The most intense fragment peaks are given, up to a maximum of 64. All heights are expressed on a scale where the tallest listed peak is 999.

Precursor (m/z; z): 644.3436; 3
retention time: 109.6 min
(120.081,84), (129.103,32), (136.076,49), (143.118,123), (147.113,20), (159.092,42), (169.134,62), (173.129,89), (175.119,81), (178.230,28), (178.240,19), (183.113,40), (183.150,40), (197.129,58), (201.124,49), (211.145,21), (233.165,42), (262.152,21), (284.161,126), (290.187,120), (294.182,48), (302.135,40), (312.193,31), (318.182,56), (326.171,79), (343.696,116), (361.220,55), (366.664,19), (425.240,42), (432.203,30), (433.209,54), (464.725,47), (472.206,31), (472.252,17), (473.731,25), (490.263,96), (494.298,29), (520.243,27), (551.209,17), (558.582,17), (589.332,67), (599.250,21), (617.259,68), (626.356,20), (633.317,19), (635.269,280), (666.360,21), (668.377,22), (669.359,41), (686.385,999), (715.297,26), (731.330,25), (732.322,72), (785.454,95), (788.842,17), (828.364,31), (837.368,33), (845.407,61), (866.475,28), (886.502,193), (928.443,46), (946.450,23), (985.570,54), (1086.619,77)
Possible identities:
1. [Carbamidomethyl]-LFDSDPITVTVPVEVSR (likely)
Ion assignments:
  120.081 imm. F
  143.118 a1
  169.134 int. VP-CO
  173.129 int. TV-CO
  175.119 y1
  183.113 int. TV-H2O
  183.150 int. PI-CO
  197.129 int. VP
  201.124 int. TV
  211.145 int. PI
  262.152 y2
  290.187 a2
  294.182 int. PIT-H2O
  312.193 int. PIT
  318.182 b2
  326.171 int. DPI
  343.696 y6^2
  361.220 y3
  425.240 int. VPVE
  433.209 b3
  472.252 y4-H2O
  490.263 y4
  520.243 b4
  589.332 y5
  617.259 b5-H2O
  635.269 b5
  668.377 y6-H2O
  669.359 y6-NH3
  686.385 y6
  732.322 b6
  785.454 y7
  845.407 b7
  886.502 y8
  928.443 b8-H2O
  946.450 b8
  985.570 y9
  1086.619 y10

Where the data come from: The biological source of the sample is Homo sapiens. Disc explants cultured 7 days in hypoxia with Arg6/Lys4 SILAC medium; pulverised, GuHCl extraction, ethanol precipitation, TCEP/iodoacetamide, Trypsin/LysC digestion; nanoLC C18 50 cm, Orbitrap Fusion Lumos positive DDA HCD. Experimental condition: material: nucleus pulposus; treatment: ex vivo explant culture with heavy arginine and lysine in hypoxia (1% oxygen); time: 7 days; medium: arginine- and lysine-free alpha-MEM with 10% dialysed FBS, Arg6 and Lys4. Protein digestion was performed with trypsin. Acquisition details: instrument Orbitrap Fusion Lumos, fragmentation HCD.